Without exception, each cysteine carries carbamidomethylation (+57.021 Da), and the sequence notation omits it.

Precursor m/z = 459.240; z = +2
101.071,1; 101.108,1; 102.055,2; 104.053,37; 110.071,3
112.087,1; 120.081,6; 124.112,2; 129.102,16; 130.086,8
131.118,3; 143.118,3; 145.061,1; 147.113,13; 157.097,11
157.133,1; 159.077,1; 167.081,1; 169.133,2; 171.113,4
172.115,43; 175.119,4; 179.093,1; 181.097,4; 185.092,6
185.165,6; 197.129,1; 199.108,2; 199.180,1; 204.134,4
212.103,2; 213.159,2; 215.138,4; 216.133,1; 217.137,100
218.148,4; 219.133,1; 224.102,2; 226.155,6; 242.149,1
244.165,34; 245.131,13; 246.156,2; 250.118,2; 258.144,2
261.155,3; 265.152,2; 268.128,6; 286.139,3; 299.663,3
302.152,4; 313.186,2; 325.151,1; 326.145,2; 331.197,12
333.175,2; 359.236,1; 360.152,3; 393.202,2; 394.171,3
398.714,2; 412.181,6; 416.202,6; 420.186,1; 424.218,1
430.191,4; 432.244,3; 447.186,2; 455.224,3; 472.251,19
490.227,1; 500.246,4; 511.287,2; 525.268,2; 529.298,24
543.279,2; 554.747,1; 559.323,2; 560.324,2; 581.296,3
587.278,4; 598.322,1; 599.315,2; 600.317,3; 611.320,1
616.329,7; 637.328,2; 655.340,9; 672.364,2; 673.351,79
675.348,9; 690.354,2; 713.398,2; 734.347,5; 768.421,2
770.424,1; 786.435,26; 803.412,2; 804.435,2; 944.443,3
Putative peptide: MLGSPTSPK, probability 99%
Chemical formula: C39H68N10O13S
Calculated mass: 916.4688 Da
Share of listed intensity explained: 67%
Bonds covered: 8 of 8
Species: Homo sapiens
Fragment assignments: y1+ (147.113) | y2+ (244.165) | y3+ (331.197) | y4+ (432.244) | y5+ (529.298) | y5++ (265.152) | y6+ (616.329) | y7+ (673.351) | y8+ (786.435) | b2+ (245.131) | b3+ (302.152) | y1-H2O+ (129.102) | y1-NH3+ (130.086) | y2-H2O+ (226.155) | y3-H2O+ (313.186) | y5-H2O+ (511.287) | y6-H2O+ (598.322) | y6-H2O++ (299.663) | y7-H2O+ (655.340) | y8-H2O+ (768.421) | a2+ (217.137) | internal-LG-CO (143.118) | internal-GS (145.061) | internal-SP-CO (157.097) | internal-SP-H2O (167.081) | internal-LG (171.113) | internal-PT-H2O (181.097) | internal-SP (185.092) | internal-PT (199.108) | internal-LGS (258.144) | internal-SPT-H2O (268.128) | internal-SPT (286.139) | Imm-K (101.108) | Imm-M (104.053)

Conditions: Origin (species): Homo sapiens. The sample: method: Q Exactive, LC-MS/MS. MS/MS fragmentation: HCD.